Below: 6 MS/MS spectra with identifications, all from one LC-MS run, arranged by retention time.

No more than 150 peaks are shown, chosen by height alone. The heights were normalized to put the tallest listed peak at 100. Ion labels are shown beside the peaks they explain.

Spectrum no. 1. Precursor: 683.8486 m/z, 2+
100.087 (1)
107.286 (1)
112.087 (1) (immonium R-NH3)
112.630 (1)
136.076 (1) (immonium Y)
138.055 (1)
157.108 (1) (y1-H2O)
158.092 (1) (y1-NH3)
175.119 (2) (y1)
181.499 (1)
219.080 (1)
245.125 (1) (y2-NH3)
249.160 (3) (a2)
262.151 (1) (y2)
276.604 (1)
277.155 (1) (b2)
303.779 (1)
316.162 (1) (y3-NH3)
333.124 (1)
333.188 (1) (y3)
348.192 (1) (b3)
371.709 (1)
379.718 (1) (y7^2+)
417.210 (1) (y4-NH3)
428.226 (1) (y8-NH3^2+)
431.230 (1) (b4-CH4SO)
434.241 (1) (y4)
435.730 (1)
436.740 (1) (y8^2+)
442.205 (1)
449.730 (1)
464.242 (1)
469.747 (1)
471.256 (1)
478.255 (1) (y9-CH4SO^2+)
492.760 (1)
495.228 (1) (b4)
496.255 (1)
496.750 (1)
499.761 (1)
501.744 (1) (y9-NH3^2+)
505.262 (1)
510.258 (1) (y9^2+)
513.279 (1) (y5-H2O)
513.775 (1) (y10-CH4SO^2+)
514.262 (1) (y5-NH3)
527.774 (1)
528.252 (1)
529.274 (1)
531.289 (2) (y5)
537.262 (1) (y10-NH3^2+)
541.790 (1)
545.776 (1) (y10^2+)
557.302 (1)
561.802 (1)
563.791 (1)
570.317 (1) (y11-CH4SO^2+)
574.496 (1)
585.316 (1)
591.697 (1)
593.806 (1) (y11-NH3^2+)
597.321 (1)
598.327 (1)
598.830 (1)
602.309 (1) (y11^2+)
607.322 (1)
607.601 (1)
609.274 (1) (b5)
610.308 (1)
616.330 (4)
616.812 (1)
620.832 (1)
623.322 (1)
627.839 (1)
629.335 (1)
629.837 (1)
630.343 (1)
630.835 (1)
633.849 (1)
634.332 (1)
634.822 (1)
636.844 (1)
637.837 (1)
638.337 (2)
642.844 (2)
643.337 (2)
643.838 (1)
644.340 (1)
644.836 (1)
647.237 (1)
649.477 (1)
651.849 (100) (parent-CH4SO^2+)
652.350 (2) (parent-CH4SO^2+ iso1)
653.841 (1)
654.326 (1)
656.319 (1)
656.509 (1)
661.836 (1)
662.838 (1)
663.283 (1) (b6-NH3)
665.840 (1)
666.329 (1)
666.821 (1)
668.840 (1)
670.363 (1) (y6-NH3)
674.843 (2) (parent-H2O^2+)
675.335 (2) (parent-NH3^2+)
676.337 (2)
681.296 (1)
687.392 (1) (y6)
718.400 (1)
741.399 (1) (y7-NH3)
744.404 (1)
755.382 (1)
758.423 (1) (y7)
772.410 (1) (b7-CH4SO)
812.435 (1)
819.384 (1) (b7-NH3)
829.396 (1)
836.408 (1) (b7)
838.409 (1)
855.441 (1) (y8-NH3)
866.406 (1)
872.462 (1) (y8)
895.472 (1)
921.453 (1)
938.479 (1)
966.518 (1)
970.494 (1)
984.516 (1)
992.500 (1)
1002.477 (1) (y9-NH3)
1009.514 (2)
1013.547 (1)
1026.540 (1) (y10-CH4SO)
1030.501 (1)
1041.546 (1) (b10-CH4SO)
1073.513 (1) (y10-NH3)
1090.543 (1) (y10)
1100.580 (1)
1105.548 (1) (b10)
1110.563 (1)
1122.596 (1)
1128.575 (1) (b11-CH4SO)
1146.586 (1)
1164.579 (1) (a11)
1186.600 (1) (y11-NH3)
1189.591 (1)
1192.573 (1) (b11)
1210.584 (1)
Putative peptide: YLAM[Oxidation]NARPTASR - 0.90
Elemental formula: C57H95N19O18S; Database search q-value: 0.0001

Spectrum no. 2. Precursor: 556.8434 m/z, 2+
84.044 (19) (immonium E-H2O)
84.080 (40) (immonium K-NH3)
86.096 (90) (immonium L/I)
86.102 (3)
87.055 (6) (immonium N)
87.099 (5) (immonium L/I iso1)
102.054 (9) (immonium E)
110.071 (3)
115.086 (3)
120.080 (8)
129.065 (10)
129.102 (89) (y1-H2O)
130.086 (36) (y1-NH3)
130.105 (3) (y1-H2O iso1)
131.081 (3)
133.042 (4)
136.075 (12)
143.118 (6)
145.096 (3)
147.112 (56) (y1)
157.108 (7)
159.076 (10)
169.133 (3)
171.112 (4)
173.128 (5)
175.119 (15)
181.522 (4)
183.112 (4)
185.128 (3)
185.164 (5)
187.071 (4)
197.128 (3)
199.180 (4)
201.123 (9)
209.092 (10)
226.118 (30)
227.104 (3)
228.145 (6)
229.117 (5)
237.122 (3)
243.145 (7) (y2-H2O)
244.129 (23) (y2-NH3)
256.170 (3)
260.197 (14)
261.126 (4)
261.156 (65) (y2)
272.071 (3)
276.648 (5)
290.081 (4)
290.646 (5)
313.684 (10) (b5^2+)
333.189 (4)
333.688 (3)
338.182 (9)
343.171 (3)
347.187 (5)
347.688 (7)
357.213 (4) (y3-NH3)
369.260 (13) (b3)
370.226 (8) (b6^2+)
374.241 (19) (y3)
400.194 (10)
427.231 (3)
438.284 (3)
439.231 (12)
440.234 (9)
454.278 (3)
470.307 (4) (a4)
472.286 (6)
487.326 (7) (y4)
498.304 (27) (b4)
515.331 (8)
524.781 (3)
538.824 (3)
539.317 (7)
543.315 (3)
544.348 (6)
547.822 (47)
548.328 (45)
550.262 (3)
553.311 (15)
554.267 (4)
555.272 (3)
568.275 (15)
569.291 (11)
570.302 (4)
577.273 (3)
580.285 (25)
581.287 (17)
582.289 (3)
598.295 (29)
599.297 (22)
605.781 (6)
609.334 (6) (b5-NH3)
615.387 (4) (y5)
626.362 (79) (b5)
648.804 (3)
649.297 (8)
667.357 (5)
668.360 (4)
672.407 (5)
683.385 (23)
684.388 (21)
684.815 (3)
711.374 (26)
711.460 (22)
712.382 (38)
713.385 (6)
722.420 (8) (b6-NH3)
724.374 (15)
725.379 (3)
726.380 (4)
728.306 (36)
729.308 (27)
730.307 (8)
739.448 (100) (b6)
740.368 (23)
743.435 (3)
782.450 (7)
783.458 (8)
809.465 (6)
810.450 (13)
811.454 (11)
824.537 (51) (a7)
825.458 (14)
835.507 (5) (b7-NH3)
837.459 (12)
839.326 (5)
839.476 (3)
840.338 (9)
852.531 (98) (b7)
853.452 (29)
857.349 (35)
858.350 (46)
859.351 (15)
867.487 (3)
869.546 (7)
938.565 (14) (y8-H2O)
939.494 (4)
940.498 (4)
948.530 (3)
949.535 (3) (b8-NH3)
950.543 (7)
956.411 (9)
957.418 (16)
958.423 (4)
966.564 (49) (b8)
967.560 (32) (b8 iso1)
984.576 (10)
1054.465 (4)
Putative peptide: RVIEQLLNK - 0.99
Elemental formula: C49H89N15O14; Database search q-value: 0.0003

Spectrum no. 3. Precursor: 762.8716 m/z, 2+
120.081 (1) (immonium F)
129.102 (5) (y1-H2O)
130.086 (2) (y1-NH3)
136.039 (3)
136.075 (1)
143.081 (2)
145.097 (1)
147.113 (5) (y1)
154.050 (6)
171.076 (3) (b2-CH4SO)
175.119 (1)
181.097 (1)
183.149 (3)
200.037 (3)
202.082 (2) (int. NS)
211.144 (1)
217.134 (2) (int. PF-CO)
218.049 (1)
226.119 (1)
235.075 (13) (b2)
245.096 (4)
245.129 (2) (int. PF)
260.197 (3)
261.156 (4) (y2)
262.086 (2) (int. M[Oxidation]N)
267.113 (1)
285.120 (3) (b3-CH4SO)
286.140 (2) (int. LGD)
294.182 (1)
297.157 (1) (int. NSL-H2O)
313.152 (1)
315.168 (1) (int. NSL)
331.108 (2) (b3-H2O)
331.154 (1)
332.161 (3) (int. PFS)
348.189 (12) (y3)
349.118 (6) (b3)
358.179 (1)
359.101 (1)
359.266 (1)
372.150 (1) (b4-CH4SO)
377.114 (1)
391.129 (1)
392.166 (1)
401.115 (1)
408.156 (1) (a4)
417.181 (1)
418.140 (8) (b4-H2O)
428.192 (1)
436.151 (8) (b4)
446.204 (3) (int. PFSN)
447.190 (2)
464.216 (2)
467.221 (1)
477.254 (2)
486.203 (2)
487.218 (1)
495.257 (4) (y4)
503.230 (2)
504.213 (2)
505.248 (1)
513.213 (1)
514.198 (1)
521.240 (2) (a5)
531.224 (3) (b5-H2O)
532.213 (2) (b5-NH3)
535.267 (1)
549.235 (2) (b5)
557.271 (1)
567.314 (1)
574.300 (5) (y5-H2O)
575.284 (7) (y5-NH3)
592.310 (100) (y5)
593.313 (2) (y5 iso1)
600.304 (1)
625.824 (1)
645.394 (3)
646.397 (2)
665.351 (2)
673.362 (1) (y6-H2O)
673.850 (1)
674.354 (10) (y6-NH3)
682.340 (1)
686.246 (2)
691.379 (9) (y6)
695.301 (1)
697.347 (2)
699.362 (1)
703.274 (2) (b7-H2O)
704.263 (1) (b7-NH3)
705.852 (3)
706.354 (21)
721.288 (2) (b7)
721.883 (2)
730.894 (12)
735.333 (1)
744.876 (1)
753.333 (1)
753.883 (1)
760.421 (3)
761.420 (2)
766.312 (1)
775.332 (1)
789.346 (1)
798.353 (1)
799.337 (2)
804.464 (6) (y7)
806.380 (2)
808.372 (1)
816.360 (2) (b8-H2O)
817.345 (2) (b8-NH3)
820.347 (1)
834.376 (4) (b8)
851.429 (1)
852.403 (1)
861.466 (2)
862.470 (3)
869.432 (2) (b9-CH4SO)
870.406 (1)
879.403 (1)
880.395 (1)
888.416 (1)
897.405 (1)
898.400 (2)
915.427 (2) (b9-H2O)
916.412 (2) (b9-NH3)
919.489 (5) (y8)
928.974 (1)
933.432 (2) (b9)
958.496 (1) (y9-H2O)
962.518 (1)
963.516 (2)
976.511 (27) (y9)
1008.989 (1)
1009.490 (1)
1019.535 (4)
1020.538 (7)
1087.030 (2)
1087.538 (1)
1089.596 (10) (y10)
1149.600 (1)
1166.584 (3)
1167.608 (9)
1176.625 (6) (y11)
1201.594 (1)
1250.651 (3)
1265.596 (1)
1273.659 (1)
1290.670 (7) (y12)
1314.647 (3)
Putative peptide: SM[Oxidation]NSLGDLVPFSNK - 0.99
Elemental formula: C65H105N17O23S; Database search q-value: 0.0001
Looks chimeric with: LPM[Oxidation]FGTTDASQVLK (2+, m/z 762.39): 211.144 (b2) | 260.197 (y2) | 358.179 (b3) | 359.266 (y3) | 505.248 (b4) | 645.394 (y6) | 760.421 (y7) | 861.466 (y8) | 962.518 (y9) | 1019.535 (y10)

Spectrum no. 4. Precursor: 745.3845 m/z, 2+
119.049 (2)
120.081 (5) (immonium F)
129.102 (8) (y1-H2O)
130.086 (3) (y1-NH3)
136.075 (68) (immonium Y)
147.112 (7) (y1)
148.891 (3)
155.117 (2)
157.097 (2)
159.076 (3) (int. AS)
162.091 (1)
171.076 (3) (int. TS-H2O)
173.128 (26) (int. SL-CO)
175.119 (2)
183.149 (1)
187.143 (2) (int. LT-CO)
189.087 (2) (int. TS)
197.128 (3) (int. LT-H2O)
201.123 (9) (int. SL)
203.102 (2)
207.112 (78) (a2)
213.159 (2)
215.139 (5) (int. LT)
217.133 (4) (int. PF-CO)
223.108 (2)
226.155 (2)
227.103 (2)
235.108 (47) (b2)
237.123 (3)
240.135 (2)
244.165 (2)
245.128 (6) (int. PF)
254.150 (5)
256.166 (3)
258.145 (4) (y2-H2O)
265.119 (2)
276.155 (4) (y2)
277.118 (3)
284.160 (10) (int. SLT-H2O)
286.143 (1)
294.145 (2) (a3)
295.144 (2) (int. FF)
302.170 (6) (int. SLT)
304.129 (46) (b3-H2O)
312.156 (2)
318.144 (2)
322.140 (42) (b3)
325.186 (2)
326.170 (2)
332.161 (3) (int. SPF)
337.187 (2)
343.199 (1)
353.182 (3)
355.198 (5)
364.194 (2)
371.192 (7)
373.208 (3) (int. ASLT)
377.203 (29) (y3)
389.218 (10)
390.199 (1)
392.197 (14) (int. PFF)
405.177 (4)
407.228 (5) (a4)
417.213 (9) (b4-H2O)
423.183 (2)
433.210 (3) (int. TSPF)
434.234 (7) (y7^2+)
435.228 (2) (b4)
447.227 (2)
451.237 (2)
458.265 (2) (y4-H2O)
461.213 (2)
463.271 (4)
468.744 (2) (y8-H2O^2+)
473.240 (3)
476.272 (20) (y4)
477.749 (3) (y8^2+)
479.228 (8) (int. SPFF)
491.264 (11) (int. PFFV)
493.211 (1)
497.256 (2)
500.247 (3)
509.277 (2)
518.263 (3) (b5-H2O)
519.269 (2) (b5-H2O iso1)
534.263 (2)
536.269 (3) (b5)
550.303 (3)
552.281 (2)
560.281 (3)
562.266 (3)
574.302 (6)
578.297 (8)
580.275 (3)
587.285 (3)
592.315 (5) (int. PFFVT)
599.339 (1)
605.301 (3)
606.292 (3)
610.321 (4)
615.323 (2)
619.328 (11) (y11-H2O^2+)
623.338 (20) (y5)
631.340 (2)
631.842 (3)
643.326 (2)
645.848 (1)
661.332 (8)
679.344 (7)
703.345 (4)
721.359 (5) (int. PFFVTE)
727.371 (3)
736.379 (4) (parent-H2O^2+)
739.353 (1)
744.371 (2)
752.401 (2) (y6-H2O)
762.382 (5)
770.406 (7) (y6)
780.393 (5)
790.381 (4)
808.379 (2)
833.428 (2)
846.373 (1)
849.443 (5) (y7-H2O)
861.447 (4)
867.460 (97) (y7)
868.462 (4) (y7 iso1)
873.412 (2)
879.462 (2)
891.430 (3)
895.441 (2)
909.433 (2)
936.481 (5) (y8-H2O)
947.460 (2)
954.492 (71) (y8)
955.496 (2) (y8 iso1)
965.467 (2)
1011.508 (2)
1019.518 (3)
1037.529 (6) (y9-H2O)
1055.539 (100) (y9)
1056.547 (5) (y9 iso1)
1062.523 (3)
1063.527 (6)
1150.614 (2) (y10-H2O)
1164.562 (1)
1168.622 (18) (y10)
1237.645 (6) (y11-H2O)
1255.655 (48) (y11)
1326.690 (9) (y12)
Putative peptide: YASLTSPFFVTEK - 0.99
Elemental formula: C71H104N14O21; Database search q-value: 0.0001

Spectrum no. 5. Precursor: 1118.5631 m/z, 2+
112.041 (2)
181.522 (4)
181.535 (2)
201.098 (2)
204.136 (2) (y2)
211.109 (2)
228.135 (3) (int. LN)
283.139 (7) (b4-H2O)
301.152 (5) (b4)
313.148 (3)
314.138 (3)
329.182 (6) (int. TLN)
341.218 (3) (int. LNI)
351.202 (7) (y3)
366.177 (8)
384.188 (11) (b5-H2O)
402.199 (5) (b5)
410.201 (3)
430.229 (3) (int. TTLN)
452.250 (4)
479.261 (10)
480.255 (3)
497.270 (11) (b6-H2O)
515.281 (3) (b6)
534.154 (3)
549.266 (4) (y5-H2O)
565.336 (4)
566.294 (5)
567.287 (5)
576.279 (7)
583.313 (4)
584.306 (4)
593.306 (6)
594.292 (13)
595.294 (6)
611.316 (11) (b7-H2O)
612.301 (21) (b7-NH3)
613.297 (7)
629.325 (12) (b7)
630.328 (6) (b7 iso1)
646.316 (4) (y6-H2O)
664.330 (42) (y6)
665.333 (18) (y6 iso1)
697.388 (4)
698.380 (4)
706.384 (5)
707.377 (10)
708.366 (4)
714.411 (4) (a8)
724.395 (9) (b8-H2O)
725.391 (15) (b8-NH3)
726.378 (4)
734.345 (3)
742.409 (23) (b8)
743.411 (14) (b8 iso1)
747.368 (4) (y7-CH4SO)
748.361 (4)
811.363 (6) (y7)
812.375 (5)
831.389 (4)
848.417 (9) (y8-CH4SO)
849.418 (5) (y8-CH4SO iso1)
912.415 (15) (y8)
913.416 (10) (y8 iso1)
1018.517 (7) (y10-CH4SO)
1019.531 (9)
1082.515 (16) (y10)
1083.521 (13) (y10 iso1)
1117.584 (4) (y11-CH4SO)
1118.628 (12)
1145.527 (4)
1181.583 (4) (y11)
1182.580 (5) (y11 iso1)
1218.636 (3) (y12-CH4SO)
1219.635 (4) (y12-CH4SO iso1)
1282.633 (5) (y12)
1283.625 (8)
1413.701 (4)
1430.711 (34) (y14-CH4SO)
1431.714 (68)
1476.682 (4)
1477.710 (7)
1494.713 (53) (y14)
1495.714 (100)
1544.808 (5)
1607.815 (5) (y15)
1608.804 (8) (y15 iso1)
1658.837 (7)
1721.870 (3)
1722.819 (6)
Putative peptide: AGATTLNIPDTVGITM[Oxidation]PSEFGK - 0.99
Elemental formula: C97H158N24O34S; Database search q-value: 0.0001

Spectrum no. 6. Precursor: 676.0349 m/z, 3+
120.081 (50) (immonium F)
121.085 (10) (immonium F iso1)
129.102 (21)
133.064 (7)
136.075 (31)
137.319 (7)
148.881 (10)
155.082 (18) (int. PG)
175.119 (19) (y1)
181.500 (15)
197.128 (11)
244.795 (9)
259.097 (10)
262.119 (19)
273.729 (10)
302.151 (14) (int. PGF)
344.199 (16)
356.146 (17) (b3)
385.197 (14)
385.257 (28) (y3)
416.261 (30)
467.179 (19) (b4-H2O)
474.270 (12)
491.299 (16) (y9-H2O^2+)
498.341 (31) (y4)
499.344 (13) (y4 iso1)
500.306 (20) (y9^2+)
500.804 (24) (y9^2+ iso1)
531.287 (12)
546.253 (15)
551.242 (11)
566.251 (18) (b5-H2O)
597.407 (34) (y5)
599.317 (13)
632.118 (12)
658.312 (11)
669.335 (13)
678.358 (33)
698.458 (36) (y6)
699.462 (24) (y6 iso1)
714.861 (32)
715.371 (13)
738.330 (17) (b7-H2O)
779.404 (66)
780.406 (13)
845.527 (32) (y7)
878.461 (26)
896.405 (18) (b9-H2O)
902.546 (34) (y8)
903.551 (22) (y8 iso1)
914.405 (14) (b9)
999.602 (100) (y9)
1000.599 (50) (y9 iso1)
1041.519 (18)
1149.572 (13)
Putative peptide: EPEEVATASLPGFTVLPLR - 0.99
Elemental formula: C92H148N22O29; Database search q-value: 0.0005

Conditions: The sample was obtained from Lathyrus oleraceus. The sample: material: chloroplast membrane fraction; extract: sucrose gradient membrane fraction, in-gel tryptic digest. Peptides were generated by digestion with trypsin. Spectra from Orbitrap Eclipse.